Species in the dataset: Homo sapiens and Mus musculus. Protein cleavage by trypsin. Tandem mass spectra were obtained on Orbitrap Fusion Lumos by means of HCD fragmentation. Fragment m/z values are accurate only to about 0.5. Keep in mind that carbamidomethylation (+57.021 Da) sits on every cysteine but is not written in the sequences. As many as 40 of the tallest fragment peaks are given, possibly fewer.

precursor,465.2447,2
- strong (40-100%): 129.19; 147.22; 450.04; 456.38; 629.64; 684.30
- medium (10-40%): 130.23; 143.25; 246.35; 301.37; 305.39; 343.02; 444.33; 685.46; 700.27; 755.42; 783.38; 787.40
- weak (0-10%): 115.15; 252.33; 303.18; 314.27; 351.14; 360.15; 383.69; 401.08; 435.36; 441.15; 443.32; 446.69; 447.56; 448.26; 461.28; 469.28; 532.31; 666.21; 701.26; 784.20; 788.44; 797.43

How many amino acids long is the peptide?
Length: 11 residues.

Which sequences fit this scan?
AASAAPASGAR
Reliability: 0.98

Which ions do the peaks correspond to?
a2 = 115.15; b2 = 143.25; y2 = 246.35; b4 = 301.37; y3 = 303.18; y5-H2O = 443.32; y5-NH3 = 444.33; precursor-H2O 2+ = 456.38; y5 = 461.28; b6 = 469.28; y7 = 629.64; b9-H2O = 666.21; b9 = 684.30; b9 isotope = 685.46; y8 = 700.27; y8 isotope = 701.26; b10 = 755.42; y9 = 787.40; y9 isotope = 788.44

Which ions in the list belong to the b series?
b2, b4, b6, b9 and b10.

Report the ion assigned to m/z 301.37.
The peak at m/z 301.37 is the ion b4, which here means the first 4 residues (AASA), charge 1+.